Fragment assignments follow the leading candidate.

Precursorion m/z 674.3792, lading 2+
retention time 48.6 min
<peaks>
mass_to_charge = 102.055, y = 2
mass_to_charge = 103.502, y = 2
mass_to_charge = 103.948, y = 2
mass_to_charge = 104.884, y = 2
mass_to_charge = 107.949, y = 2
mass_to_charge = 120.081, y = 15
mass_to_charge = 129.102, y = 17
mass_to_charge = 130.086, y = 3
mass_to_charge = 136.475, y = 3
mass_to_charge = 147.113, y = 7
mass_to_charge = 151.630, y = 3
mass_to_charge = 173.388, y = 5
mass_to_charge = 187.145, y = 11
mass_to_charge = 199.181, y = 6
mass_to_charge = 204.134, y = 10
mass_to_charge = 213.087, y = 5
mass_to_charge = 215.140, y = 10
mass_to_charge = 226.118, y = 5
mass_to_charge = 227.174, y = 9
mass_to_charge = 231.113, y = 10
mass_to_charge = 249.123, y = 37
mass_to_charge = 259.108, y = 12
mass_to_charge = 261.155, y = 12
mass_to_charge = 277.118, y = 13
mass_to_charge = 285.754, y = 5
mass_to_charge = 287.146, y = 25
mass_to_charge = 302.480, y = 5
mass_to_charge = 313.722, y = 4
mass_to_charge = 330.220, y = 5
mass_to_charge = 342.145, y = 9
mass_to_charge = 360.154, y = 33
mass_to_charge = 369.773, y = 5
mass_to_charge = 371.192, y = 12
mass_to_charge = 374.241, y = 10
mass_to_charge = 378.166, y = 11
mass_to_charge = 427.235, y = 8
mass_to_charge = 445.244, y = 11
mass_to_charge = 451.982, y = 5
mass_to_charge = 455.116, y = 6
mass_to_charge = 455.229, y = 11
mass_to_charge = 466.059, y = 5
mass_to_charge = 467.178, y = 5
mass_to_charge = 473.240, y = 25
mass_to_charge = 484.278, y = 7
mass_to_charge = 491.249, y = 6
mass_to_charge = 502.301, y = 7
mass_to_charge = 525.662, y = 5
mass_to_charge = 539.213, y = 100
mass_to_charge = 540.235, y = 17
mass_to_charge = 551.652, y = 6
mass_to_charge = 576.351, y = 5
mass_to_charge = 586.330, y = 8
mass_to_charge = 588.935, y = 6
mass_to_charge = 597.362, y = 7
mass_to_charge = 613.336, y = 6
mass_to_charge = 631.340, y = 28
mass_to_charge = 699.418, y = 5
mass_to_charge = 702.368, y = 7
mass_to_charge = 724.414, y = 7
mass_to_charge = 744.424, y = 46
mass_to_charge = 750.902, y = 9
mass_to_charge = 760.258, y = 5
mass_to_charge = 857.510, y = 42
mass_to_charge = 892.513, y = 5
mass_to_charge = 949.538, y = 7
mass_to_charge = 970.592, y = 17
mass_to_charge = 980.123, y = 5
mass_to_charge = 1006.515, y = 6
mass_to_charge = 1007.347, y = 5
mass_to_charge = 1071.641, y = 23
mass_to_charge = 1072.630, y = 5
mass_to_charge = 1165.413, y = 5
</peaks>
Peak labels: y1 +K at 147.113, y2 +N at 261.155, y3 +I at 374.241, y4 +Q at 502.301, y5 +E at 631.340, y6 +I at 744.424, y7 +L at 857.510, y8 +L at 970.592, y9 +T at 1071.641, b2 +EF at 277.118, b3 +T at 378.166, b4 +L at 491.249, y1-H2O at 129.102, y1-NH3 at 130.086, y5-H2O at 613.336, b2-H2O at 259.108, b3-H2O at 360.154, b4-H2O at 473.240, a1 at 102.055, a2 at 249.123, TL-CO internal at 187.145, LL-CO internal at 199.181, TL internal at 215.140, LL internal at 227.174, IEQ internal at 371.192, LIEQ internal at 484.278, imm(F) at 120.081
Match: EFTLLIEQINK, probability 0.99
PTMs: none
Intensity explained: 52%
Bond coverage: 9 of 10
Measured neutral mass: 1346.744 Da
Residues whose order the peaks leave open: E1-F2

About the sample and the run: Conditions of this sample: run type: standard. Fragmented by HCD. Material: synthetic peptides.